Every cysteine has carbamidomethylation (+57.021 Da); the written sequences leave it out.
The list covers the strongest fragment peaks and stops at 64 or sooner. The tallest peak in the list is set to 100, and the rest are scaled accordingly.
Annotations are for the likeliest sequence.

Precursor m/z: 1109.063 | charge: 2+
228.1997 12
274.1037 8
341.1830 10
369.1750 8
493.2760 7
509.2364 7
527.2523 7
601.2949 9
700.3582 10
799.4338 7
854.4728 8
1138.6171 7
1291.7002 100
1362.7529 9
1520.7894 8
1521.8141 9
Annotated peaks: 601.2949 y(5) | 700.3582 y(6) | 799.4338 y(7) | 1291.7002 y(13) | 1362.7529 y(14) | 1520.7894 y(16) | 274.1037 b(3) | 369.1750 b(4)-H2O | 493.2760 int PGPGLA
Best match: ADSIFYSAAPGPGLAVVYFGSK - 90%
Elemental formula: C105H153N23O30
Calculated monoisotopic mass: 2216.1154 Da
Share of listed intensity explained: 73%
Cleavages seen: 7 of 21
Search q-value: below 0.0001
Protein match: Phosphoribosylformylglycinamidine synthase subunit PurL (purL, Q9A5F0)
Position in protein: 194-215
Organism: Caulobacter vibrioides

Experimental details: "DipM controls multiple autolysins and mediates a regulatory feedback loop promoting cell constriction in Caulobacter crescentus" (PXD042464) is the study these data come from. The material is from Caulobacter vibrioides. Conditions of this sample: strain: NA1000 derivative; material: cells; extract: anti-FLAG co-immunoprecipitation after formaldehyde crosslinking. The protein sample was treated with trypsin for digestion. Note that the data were acquired on Q Exactive Plus with HCD fragmentation.